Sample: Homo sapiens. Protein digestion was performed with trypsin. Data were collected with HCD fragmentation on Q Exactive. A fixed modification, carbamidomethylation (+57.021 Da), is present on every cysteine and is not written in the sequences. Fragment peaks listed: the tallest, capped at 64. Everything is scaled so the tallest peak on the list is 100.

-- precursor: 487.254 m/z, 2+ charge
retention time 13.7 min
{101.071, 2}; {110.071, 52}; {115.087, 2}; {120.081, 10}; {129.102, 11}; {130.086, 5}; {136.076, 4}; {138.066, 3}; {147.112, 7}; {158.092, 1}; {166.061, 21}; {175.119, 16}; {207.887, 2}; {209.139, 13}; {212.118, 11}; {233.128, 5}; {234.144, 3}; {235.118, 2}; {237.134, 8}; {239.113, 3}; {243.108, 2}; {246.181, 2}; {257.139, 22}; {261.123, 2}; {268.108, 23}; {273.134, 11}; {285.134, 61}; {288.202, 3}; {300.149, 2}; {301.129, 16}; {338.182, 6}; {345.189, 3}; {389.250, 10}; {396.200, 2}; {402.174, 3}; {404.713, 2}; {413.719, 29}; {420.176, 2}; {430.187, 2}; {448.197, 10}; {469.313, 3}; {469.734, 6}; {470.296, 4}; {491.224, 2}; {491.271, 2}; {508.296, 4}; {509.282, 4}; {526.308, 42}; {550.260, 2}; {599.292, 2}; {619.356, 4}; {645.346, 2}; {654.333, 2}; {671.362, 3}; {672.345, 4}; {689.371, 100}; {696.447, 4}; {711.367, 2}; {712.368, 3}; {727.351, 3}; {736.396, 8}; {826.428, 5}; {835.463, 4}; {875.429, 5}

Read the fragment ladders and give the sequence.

The uncharged mass of the precursor at m/z 487.254 (2+) is 972.493 Da.

In the y series, reading runs from the C-terminus and begins at water plus a proton (19.018):
y1 175.119: +156.101 = R
y2 288.202: +113.083 = L/I
y3 389.250: +101.048 = T
y4 526.308: +137.058 = H
y5 689.371: +163.063 = Y
y6 826.428: +137.057 = H
Interval from the last y ion to the full peptide (MH+): 147.07 = F

b series, N-terminal end first, starting from the mass of a proton (1.007):
b2 285.134: +284.127 = perhaps F + H (order unknown)
b3 448.197: +163.063 = Y

The sequence assigned to this spectrum is FHYHTLR, and its computed mass is 972.493 Da. The steps do not tell L from I, so the letters chosen there are not shown by the ladders.

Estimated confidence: confident
Peak labels:
- 175.119: y(1)
- 288.202: y(2)
- 389.250: y(3)
- 526.308: y(4)
- 689.371: y(5)
- 345.189: y(5)++
- 826.428: y(6)
- 413.719: y(6)++
- 285.134: b(2)
- 448.197: b(3)
- 158.092: y(1)-NH3
- 508.296: y(4)-H2O
- 509.282: y(4)-NH3
- 671.362: y(5)-H2O
- 672.345: y(5)-NH3
- 404.713: y(6)-H2O++
- 430.187: b(3)-H2O
- 257.139: a(2)
- 239.113: int(HT)
- 273.134: int(HY-CO)
- 301.129: int(HY)
- 402.174: int(YHT)
- 110.071: immonium H
- 120.081: immonium F
- 136.076: immonium Y
Another precursor seems to contribute: HVTFNQVK (2+, m/z 486.77): y(1) 147.112, b(2) 237.134, y(2) 246.181, b(3) 338.182, b(5) 599.292, b(6) 727.351, y(6) 736.396, y(7) 835.463